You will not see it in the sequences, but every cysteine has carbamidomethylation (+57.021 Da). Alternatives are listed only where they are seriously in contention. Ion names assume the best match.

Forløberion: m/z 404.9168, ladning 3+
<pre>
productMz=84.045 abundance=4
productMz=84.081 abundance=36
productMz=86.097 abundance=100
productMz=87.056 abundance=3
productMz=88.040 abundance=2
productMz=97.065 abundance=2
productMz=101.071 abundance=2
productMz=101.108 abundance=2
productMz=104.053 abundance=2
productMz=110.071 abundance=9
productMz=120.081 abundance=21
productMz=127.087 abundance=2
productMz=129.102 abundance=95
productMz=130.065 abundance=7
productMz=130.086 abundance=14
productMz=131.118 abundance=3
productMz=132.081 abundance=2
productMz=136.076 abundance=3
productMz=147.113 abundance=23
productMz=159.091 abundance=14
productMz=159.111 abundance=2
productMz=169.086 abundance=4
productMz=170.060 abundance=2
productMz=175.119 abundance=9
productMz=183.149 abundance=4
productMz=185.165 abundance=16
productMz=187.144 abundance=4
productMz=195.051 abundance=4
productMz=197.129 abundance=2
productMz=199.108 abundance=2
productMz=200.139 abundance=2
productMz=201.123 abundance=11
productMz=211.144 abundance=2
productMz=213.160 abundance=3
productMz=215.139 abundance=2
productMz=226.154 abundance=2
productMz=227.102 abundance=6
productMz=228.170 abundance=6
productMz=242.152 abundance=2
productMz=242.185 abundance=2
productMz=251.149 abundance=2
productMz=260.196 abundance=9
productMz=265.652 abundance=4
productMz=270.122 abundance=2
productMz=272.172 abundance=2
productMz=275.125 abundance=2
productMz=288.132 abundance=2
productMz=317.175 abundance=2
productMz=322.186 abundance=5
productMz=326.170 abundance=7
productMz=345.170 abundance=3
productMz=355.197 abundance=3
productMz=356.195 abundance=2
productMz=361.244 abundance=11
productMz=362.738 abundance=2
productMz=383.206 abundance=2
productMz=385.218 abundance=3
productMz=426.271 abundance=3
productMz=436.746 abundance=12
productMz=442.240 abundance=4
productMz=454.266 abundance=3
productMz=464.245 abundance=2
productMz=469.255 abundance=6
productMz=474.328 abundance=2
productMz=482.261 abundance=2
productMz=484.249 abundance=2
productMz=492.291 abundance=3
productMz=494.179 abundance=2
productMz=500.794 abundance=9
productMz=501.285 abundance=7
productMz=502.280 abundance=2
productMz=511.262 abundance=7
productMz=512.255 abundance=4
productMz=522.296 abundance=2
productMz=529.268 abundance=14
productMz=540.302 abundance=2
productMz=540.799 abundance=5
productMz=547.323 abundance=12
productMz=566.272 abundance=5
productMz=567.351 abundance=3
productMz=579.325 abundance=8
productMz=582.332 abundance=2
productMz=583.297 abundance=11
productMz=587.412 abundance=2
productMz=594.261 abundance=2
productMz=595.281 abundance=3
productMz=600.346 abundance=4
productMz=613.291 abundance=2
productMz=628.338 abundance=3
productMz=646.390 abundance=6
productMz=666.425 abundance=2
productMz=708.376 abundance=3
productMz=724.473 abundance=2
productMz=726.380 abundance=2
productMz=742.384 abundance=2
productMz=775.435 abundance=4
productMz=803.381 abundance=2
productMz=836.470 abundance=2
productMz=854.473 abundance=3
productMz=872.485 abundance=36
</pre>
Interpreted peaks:
- 86.097: Imm-L/I
- 129.102: y1-H2O+
- 84.081: Imm-K-NH3
- 872.485: y7+
- 147.113: y1+
- 185.165: a2+
- 159.091: Imm-W
- 130.086: y1-NH3+
- 436.746: y7++
- 547.323: y4+
- 361.244: y3+
- 500.794: y8++
- 260.196: y2+
- 326.170: PEV internal
- 227.102: PE internal
- 228.170: VK internal
- 646.390: y5+
- 187.144: TL-CO internal
- 775.435: y6+
- 84.045: Imm-E-H2O
- 265.652: y4-NH3++
- 854.473: y7-H2O+
- 567.351: b5+
- 213.160: b2+
- 454.266: VKPE internal
- 355.197: KPE internal
- 270.122: WT-H2O internal
- 226.154: KP internal
- 199.108: PE-CO internal
- 101.108: Imm-K
- 726.380: PEVWTL internal
- 197.129: TL-H2O internal
- 242.185: y2-H2O+
- 215.139: TL internal
- 288.132: WT internal
- 211.144: b4-NH3++
Leading candidate: LVKPEVWTLK
Confidence in the match: 0.99
Mods: none; Molecular formula: C59H97N13O14; Precursor mass error: +0.6 ppm; Explained intensity: 66%; From protein: Proteasome activator complex subunit 2 (PSME2, Q9UL46); Position in protein: 106-115; Measured neutral mass: 1211.729 Da

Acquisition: Material from Homo sapiens was analysed. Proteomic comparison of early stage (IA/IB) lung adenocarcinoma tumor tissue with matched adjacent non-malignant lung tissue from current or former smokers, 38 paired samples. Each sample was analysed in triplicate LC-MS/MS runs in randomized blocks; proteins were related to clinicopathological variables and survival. The sample: material: lung tissue; clinical group: lung adenocarcinoma tumor; method: nanoLC-MS/MS, Q Exactive Plus, data-dependent, label-free. The experiment used HCD for fragmentation.